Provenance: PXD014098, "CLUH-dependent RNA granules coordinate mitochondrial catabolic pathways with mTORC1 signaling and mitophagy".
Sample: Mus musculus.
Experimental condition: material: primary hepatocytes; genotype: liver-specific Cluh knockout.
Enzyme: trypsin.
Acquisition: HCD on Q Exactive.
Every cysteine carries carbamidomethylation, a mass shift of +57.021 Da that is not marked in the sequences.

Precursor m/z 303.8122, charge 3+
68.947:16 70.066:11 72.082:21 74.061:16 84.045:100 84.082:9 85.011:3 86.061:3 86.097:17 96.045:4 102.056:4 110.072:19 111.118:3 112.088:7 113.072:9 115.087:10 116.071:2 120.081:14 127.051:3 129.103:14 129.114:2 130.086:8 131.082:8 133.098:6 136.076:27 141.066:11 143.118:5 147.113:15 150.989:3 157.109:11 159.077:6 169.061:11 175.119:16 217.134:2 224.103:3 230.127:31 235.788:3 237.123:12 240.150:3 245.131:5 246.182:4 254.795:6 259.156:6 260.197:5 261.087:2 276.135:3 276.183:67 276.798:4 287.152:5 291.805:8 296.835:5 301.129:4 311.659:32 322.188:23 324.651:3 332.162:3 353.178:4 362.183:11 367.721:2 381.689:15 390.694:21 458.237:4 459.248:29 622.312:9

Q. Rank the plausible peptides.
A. EGTYHFR
ID confidence: high, 99%

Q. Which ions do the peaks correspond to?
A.
74.061,immonium T
84.045,immonium E-H2O
102.056,a1
110.072,immonium H
112.088,immonium R-NH3
120.081,immonium F
129.114,immonium R
136.076,immonium Y
157.109,y1-H2O
159.077,a2
169.061,b2-H2O
175.119,y1
230.127,y3++
311.659,y4++
322.188,y2
353.178,y5-H2O++
362.183,y5++
381.689,y6-H2O++
390.694,y6++
459.248,y3
622.312,y4

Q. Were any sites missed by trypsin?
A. No missed sites.

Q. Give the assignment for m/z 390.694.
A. At m/z 390.694: y6++, corresponding to the last 6 residues (GTYHFR), charge 2+.

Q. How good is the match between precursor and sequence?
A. From the calculated m/z, 303.8120, an error of +0.8 ppm follows.